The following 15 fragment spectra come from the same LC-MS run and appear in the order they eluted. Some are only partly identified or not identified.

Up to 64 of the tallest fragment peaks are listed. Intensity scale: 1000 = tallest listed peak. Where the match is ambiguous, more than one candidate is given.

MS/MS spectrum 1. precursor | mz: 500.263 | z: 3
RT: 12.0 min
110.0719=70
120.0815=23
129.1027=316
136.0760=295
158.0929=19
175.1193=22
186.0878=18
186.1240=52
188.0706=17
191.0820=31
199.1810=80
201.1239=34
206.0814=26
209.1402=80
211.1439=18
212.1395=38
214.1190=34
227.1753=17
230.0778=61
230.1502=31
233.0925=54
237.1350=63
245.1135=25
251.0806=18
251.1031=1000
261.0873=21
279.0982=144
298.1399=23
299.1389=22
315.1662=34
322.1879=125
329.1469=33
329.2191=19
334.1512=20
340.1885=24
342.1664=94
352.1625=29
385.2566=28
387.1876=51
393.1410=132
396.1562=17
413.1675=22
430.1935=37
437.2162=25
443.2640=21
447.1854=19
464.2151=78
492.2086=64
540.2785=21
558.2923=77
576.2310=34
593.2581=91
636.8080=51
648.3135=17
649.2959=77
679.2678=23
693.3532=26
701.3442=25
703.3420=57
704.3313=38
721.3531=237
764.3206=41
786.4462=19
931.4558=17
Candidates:
1. IINASTGKDEKPPE, 45%
2. something else, 55%
Neutral mass: 1497.767 Da
Peaks accounted for: 199.18 a2; 227.18 b2; 245.11 y2; 342.17 y3; 636.81 y12++; 693.35 y13++

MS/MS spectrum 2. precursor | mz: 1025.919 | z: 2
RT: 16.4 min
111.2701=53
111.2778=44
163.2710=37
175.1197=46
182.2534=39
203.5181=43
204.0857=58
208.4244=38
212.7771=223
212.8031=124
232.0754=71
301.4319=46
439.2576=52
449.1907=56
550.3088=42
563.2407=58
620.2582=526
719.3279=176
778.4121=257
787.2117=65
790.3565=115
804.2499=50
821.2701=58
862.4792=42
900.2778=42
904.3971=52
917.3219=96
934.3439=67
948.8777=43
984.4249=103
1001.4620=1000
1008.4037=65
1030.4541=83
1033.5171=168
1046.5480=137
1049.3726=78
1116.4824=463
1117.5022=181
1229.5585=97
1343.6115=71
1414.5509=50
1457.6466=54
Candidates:
1. AC(+57.02)SC(+57.02)NNNIDPNAVGNC(+57.02)NR with an M+1 precursor, 99%
Neutral mass: 2049.823 Da (M+1 peak)
Peaks accounted for: 175.12 y1; 232.08 b2; 449.19 y3; 563.24 y4; 620.26 y5; 719.33 y6; 790.36 y7; 804.25 b7-NH3; 821.27 b7; 904.40 y8; 917.32 b8-NH3; 934.34 b8; 984.42 y9-NH3; 1001.46 y9; 1049.37 b9; 1116.48 y10; 1229.56 y11; 1343.61 y12; 1457.65 y13

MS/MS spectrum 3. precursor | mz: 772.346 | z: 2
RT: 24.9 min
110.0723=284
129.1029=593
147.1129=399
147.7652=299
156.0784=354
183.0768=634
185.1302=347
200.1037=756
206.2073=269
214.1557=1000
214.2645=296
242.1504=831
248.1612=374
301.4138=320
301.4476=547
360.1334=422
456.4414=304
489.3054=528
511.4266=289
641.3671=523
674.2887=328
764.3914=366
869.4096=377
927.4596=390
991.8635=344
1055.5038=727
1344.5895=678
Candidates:
1. AQC(+57.02)EGAYGW(+31.99)QITK, 85%
2. something else, 15%
Neutral mass: 1542.677 Da
Peaks accounted for: 129.10 y1-H2O; 147.11 y1; 183.08 b2-NH3; 200.10 b2; 214.16 internal QI-CO; 242.15 internal QI; 248.16 y2; 360.13 b3; 489.31 y4; 764.39 y6; 927.46 y7; 1055.50 y9; 1344.59 y11

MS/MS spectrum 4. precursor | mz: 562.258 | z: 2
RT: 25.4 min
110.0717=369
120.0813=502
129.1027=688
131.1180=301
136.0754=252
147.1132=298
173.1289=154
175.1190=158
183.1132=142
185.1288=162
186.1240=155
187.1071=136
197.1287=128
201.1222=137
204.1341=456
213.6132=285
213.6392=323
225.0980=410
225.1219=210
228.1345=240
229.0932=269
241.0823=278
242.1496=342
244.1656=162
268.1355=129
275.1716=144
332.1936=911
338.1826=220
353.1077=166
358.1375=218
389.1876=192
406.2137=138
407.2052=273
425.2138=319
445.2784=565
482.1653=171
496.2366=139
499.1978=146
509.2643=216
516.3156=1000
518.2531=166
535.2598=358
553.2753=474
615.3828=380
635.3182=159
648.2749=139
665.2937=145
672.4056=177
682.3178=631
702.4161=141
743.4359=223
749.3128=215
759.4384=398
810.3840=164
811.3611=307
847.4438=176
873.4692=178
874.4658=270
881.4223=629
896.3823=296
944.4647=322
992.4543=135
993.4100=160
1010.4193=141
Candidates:
1. INFTEDC(+57.02)PK, 90%
Neutral mass: 1122.501 Da
Peaks accounted for: 120.08 Imm-F; 129.10 y1-H2O; 147.11 y1; 228.13 b2; 244.17 y2; 749.31 y6; 896.38 y7; 1010.42 y8

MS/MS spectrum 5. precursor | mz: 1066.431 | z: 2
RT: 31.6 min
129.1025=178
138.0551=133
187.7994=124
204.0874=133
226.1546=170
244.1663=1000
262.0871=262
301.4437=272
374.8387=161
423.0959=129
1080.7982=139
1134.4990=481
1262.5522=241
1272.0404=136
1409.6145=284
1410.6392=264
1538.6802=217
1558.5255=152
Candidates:
1. TC(+57.02)DDTEFQC(+57.02)QNSQC(+57.02)IPK with an M+1 precursor, 90%
Neutral mass: 2130.847 Da (M+1 peak)
Peaks accounted for: 129.10 y1-H2O; 226.15 y2-H2O; 244.17 y2; 262.09 b2; 1134.50 y9; 1262.55 y10; 1409.61 y11; 1538.68 y12

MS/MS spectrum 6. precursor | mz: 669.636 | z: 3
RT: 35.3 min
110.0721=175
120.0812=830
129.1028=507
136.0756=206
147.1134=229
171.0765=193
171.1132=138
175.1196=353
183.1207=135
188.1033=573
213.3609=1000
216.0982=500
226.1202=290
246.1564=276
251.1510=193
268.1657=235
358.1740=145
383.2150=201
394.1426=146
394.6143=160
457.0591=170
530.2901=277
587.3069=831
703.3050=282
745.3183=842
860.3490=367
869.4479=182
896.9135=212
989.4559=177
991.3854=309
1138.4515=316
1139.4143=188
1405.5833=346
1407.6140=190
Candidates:
1. NTGSNKPAVFM(+15.99)D(-18.01)C(+57.02)GFHAR, 90%
Neutral mass: 2005.886 Da
Peaks accounted for: 110.07 Imm-H; 120.08 Imm-F; 171.11 internal AV; 175.12 y1; 188.10 a2; 216.10 b2; 246.16 y2; 268.17 internal PAV; 383.22 y3; 530.29 y4; 587.31 y5; 703.31 y12++; 869.45 b9; 991.39 y8; 1138.45 y9

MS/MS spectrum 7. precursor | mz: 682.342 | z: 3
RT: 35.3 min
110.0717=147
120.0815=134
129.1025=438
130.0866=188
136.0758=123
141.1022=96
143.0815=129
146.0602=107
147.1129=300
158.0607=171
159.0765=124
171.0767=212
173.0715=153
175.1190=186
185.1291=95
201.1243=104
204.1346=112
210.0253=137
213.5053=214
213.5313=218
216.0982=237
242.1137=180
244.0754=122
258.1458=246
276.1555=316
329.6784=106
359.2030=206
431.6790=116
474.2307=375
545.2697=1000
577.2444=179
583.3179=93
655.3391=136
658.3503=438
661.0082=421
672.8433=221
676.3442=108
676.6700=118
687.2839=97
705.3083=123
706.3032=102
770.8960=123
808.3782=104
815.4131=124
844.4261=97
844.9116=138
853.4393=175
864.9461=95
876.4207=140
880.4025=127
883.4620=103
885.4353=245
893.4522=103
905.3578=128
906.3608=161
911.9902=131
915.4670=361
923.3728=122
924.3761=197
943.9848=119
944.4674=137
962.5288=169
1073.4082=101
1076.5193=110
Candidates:
1. GTTVVRPM(+15.99)LH(+57.02)EFVNDEK, 60%
2. something else, 40%
Neutral mass: 2044.004 Da
Peaks accounted for: 110.07 Imm-H; 120.08 Imm-F; 129.10 y1-H2O; 130.09 y1-NH3; 147.11 y1; 159.08 b2; 242.11 b3-H2O; 258.15 y2-H2O; 276.16 y2; 661.01 prec-CH4SO+++; 676.34 prec-H2O+++; 676.67 prec-NH3+++; 770.90 b13++; 880.40 y7; 885.44 b15++; 893.45 y14++; 943.98 y15++

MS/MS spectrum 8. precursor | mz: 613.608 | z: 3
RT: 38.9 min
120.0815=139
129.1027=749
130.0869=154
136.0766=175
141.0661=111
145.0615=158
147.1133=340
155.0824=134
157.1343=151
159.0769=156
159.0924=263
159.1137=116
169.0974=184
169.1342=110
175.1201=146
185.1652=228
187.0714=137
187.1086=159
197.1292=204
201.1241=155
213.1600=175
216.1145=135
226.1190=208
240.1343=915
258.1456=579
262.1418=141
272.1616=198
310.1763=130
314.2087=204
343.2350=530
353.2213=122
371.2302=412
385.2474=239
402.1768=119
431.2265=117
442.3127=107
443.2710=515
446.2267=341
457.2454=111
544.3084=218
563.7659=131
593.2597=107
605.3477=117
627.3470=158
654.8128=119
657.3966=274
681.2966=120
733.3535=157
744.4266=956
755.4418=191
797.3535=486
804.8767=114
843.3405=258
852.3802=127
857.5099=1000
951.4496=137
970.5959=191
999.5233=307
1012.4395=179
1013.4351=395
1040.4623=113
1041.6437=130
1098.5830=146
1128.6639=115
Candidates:
1. SGSNWYH(+57.02)TC(+57.02)GGSLIDK, 30%
2. something else, 70%
Neutral mass: 1837.802 Da
Peaks accounted for: 129.10 y1-H2O; 130.09 y1-NH3; 136.08 Imm-Y; 145.06 b2; 147.11 y1; 159.09 Imm-W; 262.14 y2; 563.77 y10-H2O++

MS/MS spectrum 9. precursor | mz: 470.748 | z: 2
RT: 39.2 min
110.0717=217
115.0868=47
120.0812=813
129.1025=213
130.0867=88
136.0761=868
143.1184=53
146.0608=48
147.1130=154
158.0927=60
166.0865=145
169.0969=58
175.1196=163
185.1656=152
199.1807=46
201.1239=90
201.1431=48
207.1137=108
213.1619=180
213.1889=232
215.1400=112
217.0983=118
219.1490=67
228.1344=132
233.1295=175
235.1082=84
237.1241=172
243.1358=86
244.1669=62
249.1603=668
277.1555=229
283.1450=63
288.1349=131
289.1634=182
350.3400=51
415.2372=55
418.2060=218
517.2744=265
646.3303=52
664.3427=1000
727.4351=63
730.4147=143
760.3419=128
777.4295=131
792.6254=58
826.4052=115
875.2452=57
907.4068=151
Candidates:
1. YLFVEGGR, 99%
Neutral mass: 939.481 Da
Peaks accounted for: 120.08 Imm-F; 136.08 Imm-Y; 158.09 y1-NH3; 175.12 y1; 249.16 a2; 277.16 b2; 289.16 y3; 418.21 y4; 517.27 y5; 646.33 y6-H2O; 664.34 y6; 777.43 y7

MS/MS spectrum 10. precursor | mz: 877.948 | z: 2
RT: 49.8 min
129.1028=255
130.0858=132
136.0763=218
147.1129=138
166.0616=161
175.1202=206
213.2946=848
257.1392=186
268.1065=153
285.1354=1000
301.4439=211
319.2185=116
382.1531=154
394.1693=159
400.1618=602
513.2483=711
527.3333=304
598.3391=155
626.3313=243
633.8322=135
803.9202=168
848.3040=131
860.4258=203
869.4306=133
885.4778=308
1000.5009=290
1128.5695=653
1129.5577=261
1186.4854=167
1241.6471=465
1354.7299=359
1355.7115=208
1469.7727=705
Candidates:
1. FHDLIQDEQTPAALR with an M+1 precursor, 99%
Neutral mass: 1753.881 Da (M+1 peak)
Peaks accounted for: 175.12 y1; 257.14 a2; 285.14 b2; 382.15 b3-H2O; 400.16 b3; 513.25 b4; 527.33 y5; 598.34 a5; 626.33 b5; 803.92 y14++; 869.43 b7; 885.48 y8; 1000.50 y9; 1128.57 y10; 1241.65 y11; 1354.73 y12; 1469.77 y13

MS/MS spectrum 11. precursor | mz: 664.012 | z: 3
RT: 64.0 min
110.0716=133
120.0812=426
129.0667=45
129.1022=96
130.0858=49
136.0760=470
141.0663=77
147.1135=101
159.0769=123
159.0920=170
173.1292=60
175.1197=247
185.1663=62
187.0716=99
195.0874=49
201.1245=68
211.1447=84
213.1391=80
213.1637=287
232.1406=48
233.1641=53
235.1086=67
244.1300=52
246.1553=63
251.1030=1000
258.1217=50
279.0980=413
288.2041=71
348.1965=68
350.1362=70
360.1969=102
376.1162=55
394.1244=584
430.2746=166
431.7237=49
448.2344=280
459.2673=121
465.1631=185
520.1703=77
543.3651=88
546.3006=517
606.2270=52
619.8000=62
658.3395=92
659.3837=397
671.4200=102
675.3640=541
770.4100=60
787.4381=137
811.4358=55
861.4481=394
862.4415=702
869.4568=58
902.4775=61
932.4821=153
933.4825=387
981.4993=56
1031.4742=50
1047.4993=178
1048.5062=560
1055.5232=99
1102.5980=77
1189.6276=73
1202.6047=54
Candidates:
1. GEYTLVHSPAFQLSVQGR with an M+1 precursor, 99%
Neutral mass: 1989.014 Da (M+1 peak)
Peaks accounted for: 110.07 Imm-H; 120.08 Imm-F; 136.08 Imm-Y; 159.08 a2; 175.12 y1; 187.07 b2; 232.14 y2; 350.14 b3; 360.20 y3; 459.27 y4; 546.30 y5; 659.38 y6; 770.41 y7-NH3; 787.44 y7; 811.44 y15-H2O++; 1055.52 b10; 1102.60 y10; 1189.63 y11; 1202.60 b11

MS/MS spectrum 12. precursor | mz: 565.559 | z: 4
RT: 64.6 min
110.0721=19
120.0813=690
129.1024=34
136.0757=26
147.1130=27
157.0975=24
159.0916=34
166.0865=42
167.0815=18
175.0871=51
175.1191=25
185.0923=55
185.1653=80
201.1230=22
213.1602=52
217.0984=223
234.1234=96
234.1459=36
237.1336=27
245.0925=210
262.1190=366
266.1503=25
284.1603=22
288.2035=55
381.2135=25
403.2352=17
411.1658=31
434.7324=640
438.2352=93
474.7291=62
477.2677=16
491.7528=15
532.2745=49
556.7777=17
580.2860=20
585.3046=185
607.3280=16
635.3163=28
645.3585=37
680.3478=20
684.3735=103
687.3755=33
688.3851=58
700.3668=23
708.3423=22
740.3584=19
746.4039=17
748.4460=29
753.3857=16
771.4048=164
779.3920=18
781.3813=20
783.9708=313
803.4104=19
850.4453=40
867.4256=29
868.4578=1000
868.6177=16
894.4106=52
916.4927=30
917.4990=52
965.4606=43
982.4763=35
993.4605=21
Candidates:
1. VHTVVISVQHSPDITLEDIR with an M+1 precursor, 90%
Neutral mass: 2258.207 Da (M+1 peak)
Peaks accounted for: 110.07 Imm-H; 175.12 y1; 237.13 b2; 288.20 y2; 403.24 y3; 532.27 y4; 645.36 y5; 700.37 b13++; 746.40 y6; 753.39 y13-NH3++

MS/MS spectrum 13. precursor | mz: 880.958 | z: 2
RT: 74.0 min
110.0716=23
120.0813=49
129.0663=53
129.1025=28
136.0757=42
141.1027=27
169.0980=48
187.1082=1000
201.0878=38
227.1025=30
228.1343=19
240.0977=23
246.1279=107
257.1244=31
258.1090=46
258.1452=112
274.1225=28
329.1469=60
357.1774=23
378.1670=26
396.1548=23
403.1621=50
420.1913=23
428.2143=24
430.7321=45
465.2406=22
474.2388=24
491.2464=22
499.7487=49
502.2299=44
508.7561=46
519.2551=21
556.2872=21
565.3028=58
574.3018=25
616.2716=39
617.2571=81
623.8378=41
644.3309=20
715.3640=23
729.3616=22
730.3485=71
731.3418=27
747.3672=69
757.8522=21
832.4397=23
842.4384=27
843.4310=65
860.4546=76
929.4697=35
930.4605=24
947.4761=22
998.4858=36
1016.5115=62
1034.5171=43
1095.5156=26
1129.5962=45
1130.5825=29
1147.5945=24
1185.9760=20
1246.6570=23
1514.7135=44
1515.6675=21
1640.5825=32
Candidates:
1. QQYVDLISSLVGAEAPA, 99%
Neutral mass: 1759.901 Da
Peaks accounted for: 129.07 internal GA; 136.08 Imm-Y; 169.10 y2-H2O; 187.11 y2; 201.09 internal AE; 228.13 internal VGA; 240.10 b2-NH3; 257.12 b2; 258.11 internal GAE; 258.15 y3; 329.15 internal GAEA; 357.18 internal VGAE; 378.17 internal YVD; 403.16 b3-NH3; 420.19 b3; 491.25 internal YVDL; 502.23 b4-NH3; 519.26 b4; 616.27 b5-H2O; 617.26 b5-NH3; 729.36 b6-H2O; 730.35 b6-NH3; 747.37 b6; 842.44 b7-H2O; 843.43 b7-NH3; 860.45 b7; 929.47 b8-H2O; 930.46 b8-NH3; 947.48 b8; 1016.51 b9-H2O; 1034.52 b9; 1129.60 b10-H2O; 1130.58 b10-NH3; 1147.59 b10; 1246.66 b11

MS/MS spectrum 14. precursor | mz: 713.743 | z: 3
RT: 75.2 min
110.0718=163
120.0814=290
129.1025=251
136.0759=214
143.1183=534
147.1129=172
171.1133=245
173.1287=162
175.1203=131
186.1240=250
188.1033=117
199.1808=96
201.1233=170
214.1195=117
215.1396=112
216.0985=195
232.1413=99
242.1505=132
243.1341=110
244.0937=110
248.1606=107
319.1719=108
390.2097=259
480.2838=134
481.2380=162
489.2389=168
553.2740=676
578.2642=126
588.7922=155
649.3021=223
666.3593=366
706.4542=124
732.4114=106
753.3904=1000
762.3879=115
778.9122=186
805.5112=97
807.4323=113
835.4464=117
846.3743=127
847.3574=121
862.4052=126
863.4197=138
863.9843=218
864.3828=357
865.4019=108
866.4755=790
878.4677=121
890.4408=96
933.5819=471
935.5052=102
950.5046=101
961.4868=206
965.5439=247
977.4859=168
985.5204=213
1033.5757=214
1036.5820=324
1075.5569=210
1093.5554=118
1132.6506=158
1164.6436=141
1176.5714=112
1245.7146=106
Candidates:
1. VINHETIAGASIGAVIIYAVK, 90%
Neutral mass: 2138.207 Da
Peaks accounted for: 110.07 Imm-H; 129.10 y1-H2O; 136.08 Imm-Y; 147.11 y1; 480.28 y4; 706.45 y6; 805.51 y7; 807.43 b7; 878.47 b8; 933.58 y9; 935.51 b9; 1075.56 b11-H2O; 1093.56 b11

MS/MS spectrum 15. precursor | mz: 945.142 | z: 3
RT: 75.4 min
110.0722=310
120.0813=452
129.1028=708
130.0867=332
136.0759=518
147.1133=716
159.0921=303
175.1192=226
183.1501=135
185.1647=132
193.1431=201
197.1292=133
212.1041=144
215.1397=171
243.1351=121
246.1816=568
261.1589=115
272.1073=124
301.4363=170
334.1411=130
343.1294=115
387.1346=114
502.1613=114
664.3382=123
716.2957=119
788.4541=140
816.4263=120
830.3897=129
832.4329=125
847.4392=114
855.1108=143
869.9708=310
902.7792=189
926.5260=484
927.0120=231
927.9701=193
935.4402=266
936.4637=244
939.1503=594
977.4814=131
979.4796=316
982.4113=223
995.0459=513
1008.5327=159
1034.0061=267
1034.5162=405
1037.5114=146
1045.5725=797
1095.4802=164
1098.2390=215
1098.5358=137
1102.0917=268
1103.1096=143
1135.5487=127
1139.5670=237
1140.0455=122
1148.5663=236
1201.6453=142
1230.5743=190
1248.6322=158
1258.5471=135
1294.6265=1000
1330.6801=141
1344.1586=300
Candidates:
1. C(+39.99)KDDELTHLYTLILRPDQTYEVK, 75%
2. something else, 25%
Neutral mass: 2832.404 Da
Peaks accounted for: 110.07 Imm-H; 129.10 y1-H2O; 130.09 y1-NH3; 136.08 Imm-Y; 147.11 y1; 197.13 internal LT-H2O; 215.14 internal LT; 243.14 internal EL; 246.18 y2; 272.11 b2; 387.13 b3; 502.16 b4; 869.97 y14++; 926.53 y15++; 927.97 b15++; 939.15 prec-H2O+++; 979.48 y8; 995.05 y16++; 1034.01 b17++; 1034.52 b17++ iso1; 1045.57 y17++; 1095.48 b9; 1139.57 b19-H2O++; 1140.05 b19-NH3++; 1148.57 b19++; 1258.55 b10; 1294.63 b21++; 1344.16 b22++

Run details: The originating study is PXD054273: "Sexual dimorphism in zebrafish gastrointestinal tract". The sample analysed here came from Danio rerio. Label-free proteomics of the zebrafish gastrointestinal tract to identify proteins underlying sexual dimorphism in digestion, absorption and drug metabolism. GI tract homogenized in 1% SDS with sonication; proteins run ~2 cm into 12% SDS-PAGE, in-gel reduction, alkylation and trypsin digestion; peptides extracted with formic acid/acetonitrile; label-free LC-MS/MS on Q Exactive HF. The enzyme used for digestion was trypsin. Spectra were acquired by HCD fragmentation; the instrument was Q Exactive HF.